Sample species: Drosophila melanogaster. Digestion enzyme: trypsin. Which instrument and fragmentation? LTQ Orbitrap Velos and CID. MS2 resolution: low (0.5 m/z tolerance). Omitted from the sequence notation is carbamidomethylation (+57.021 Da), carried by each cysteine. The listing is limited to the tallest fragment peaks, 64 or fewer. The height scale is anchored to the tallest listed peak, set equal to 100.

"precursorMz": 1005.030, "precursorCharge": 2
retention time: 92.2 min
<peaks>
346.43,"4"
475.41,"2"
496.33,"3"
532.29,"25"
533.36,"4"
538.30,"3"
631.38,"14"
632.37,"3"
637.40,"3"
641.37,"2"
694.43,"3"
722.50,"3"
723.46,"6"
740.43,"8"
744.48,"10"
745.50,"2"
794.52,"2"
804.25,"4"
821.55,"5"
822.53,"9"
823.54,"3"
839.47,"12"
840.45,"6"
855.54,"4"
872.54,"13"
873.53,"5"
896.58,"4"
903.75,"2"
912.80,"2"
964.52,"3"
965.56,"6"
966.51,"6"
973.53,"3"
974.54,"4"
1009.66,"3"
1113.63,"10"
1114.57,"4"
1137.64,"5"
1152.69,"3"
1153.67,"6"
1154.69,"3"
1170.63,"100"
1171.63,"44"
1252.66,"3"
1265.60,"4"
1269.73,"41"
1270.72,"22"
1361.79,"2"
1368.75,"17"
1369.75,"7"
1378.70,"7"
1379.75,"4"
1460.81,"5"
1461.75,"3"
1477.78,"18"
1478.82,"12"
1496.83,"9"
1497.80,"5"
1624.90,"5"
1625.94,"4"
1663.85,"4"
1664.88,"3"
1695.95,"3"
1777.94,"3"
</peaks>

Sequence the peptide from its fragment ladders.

Precursor: m/z 1005.030; charge: 2+; neutral mass: 2008.045 Da.

y-ion series, C-terminus onward, starting at 19.018 (water plus a proton):
y? 532.29: +513.27 = a stretch of undetermined residues
y? 631.38: +99.09 = V
y? 744.48: +113.10 = L/I
y? 872.54: +128.06 = K/Q
y? 1113.63: +241.09 = perhaps K/Q + L/I (order unknown)
y? 1170.63: +57.00 = G
y? 1269.73: +99.10 = V
y? 1368.75: +99.02 = V
y? 1496.83: +128.08 = K/Q
y? 1624.90: +128.07 = K/Q
y? 1695.95: +71.05 = A
Difference between MH+ and the last y ion: 313.10 = a stretch of undetermined residues

b series, reading in from the N-terminus, initial value a proton (1.007):
b? 641.37: +640.36 = a stretch of undetermined residues
b? 740.43: +99.06 = V
b? 839.47: +99.04 = V
b? 896.58: +57.11 = G
b? 1009.66: +113.08 = L/I
b? 1137.64: +127.98 = K/Q
b? 1265.60: +127.96 = K/Q
b? 1378.70: +113.10 = L/I
b? 1477.78: +99.08 = V
b? 1663.85: +186.07 = perhaps W, or A + D, or E + G, or S + V (order unknown)
b? 1777.94: +114.09 = N
MH+ - H2O - last b ion: 213.10 = perhaps G + R, or N + V (order unknown)

Result: [313.10]A(K/Q)(K/Q)VVGL(K/Q)(K/Q)LV[186.07]N[213.10], incomplete where a mass is shown. Read L as L or I.

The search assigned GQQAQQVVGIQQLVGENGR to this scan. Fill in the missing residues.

- GQQ: calculated 313.139, observed 313.10
- GE: calculated 186.064, observed 186.07
- GR: calculated 213.123, observed 213.10
Its calculated mass is 2008.045 Da, and the precursor gives 2008.045.

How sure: almost certain, 99%
Marked peaks: b5-NH3+ = 496.33, y5+ = 532.29, y5+ isotope = 533.36, y6+ = 631.38, y6+ isotope = 632.37, b6+ = 641.37, b7-H2O+ = 722.50, b7-NH3+ = 723.46, b7+ = 740.43, y7+ = 744.48, y7+ isotope = 745.50, b8-H2O+ = 821.55, b8-NH3+ = 822.53, b8-NH3+ isotope = 823.54, b8+ = 839.47, b8+ isotope = 840.45, y8-NH3+ = 855.54, y8+ = 872.54, y8+ isotope = 873.53, b9+ = 896.58, b10+ = 1009.66, y10+ = 1113.63, y10+ isotope = 1114.57, b11+ = 1137.64, y11-H2O+ = 1152.69, y11-NH3+ = 1153.67, y11-NH3+ isotope = 1154.69, y11+ = 1170.63, y11+ isotope = 1171.63, y12-NH3+ = 1252.66, b12+ = 1265.60, y12+ = 1269.73, y12+ isotope = 1270.72, b13-NH3+ = 1361.79, y13+ = 1368.75, y13+ isotope = 1369.75, b13+ = 1378.70, b13+ isotope = 1379.75, b14-NH3+ = 1460.81, b14-NH3+ isotope = 1461.75, b14+ = 1477.78, y14+ = 1496.83, y14+ isotope = 1497.80, y15+ = 1624.90, y15+ isotope = 1625.94, b16+ = 1663.85, b16+ isotope = 1664.88, y16+ = 1695.95, b17+ = 1777.94